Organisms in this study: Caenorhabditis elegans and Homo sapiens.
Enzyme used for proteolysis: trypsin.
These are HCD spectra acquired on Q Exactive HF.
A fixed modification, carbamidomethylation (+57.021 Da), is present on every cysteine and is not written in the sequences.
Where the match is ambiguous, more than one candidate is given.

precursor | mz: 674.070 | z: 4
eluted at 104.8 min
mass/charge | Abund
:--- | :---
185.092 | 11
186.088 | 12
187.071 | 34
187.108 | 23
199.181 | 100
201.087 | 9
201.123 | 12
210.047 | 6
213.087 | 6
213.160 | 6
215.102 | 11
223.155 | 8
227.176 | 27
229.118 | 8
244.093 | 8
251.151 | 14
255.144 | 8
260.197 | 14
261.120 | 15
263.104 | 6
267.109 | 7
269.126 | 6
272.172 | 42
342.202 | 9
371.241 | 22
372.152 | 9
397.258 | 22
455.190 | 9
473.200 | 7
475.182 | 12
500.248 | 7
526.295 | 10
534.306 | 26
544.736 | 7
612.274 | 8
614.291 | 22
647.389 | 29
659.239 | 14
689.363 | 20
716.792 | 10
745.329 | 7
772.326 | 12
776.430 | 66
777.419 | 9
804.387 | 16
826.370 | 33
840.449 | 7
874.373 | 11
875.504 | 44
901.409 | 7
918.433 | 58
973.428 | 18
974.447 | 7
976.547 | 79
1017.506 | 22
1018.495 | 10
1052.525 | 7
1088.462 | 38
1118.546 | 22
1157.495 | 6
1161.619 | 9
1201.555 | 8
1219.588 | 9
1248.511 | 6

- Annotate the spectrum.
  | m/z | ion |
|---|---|
| 199.181 | a2 |
| 918.433 | y7 |
| 227.176 | b2 |
| 397.258 | y3 |
| 1017.506 | y8 |
| 1118.546 | y9 |
| 689.363 | y5 |
| 804.387 | y6 |
| 260.197 | y2 |
| 475.182 | internal PDFD |
| 526.295 | y4 |
| 1219.588 | y10 |
| 342.202 | b3 |
| 255.144 | y4-NH3 2+ |
| 901.409 | y7-NH3 |
| 1052.525 | b9 |
| 500.248 | y8-H2O 2+ |
| 840.449 | b7 |

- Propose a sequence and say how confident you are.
  1) IIDVERNPDFDCTTVNDYEHIK, 99%

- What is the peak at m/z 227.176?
  m/z 227.176 is due to b2, that is, the first 2 residues (II), charge 1+.

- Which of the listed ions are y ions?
  y2, y3, y4, y5, y6, y7, y8, y9 and y10.